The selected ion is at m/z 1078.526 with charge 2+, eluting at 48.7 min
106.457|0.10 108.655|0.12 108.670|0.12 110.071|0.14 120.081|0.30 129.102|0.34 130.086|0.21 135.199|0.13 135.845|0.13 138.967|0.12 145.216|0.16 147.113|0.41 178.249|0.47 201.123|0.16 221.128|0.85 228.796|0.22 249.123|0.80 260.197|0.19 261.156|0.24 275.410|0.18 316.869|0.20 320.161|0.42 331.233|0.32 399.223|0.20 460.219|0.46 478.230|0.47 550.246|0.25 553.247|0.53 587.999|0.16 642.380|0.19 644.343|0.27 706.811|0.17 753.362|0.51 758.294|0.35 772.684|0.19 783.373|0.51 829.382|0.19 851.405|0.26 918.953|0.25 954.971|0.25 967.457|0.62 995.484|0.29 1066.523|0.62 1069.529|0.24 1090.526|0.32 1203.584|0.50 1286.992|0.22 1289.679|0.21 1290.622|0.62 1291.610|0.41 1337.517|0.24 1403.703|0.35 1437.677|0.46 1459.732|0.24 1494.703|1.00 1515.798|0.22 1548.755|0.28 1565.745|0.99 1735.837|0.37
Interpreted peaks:
1494.703,y13
1565.745,y14
221.128,a2
249.123,b2
1066.523,y9
967.457,y8
1290.622,y11
553.247,y4
783.373,y14²⁺
753.362,y6
1203.584,y10
478.230,b5
1437.677,y12
460.219,b5-H2O
320.161,b3
147.113,y1
1735.837,y16
1403.703,b14
129.102,y1-H2O
1090.526,b11
331.233,y3
120.081,immonium F
644.343,b7-H2O
918.953,y17²⁺
1069.529,parent-H2O²⁺
130.086,y1-NH3
260.197,y2
201.123,int(SI)
110.071,immonium H
First choice: TFATGIAGFSHVVDSIC[+119.0041]AIK (prob. 90%)
Molecular formula: C95H150N24O29S2 | Intensity explained: 67% | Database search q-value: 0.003 | Order taken from the database: T1-F2, V13-D14, S15-I16

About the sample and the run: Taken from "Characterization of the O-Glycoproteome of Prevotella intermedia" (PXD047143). The biological material was derived from Prevotella intermedia ATCC 25611 = DSM 20706. Experimental condition: strain: ATCC 25611. Enzyme used for proteolysis: trypsin. Analysis was carried out on Orbitrap Fusion Lumos.